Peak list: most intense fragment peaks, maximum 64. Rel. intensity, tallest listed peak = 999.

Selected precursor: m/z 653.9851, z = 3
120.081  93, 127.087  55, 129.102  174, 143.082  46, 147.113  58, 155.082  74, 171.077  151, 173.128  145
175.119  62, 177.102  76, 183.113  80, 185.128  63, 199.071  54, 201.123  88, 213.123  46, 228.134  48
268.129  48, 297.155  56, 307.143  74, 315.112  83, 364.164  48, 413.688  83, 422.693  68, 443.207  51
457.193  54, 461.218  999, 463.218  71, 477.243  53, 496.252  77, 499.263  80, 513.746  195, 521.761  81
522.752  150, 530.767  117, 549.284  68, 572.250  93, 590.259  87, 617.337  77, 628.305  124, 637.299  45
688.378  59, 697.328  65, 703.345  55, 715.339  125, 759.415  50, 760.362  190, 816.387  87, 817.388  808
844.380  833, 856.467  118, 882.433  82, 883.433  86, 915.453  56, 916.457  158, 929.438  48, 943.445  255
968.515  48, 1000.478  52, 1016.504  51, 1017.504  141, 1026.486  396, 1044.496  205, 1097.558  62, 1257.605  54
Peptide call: (+57.02)-VRGEESEVTVGGLEPGC(+57.02)K
Match probability: 0.65
Close rivals: none found
Neutral mass: 1958.933 Da
Peaks accounted for: 127.087 = internal-PG-CO, 129.102 = a1, 147.113 = y1, 155.082 = internal-PG, 173.128 = internal-VT-CO, 177.102 = b3-NH3(2+), 183.113 = internal-VT-H2O, 201.123 = internal-VT, 228.134 = internal-GGL, 307.143 = y2, 315.112 = internal-PGC(+57.02), 364.164 = y3, 413.688 = b7-H2O(2+), 422.693 = b7(2+), 443.207 = y4-H2O, 461.218 = y4, 463.218 = b8-H2O(2+), 499.263 = b4, 513.746 = b9-H2O(2+), 522.752 = b9(2+), 572.250 = y5-H2O, 590.259 = y5, 628.305 = b5, 697.328 = b6-H2O, 703.345 = y6, 715.339 = b6, 760.362 = y7, 816.387 = a7, 817.388 = y8, 844.380 = b7, 915.453 = a8, 916.457 = y9, 943.445 = b8, 1000.478 = y10-NH3, 1016.504 = a9, 1017.504 = y10, 1026.486 = b9-H2O, 1044.496 = b9, 1257.605 = b12

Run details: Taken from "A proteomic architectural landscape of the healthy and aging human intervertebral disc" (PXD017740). The sample derives from Homo sapiens. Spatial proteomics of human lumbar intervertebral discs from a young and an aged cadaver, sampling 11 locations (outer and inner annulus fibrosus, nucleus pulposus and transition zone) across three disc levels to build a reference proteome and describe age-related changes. Experimental condition: material: intervertebral disc; extract: 4M guanidine hydrochloride extract, tryptic peptides; fraction: high pH reversed-phase fraction 2. Proteolysis: trypsin. Instrument = Orbitrap Fusion Lumos; fragmentation = HCD.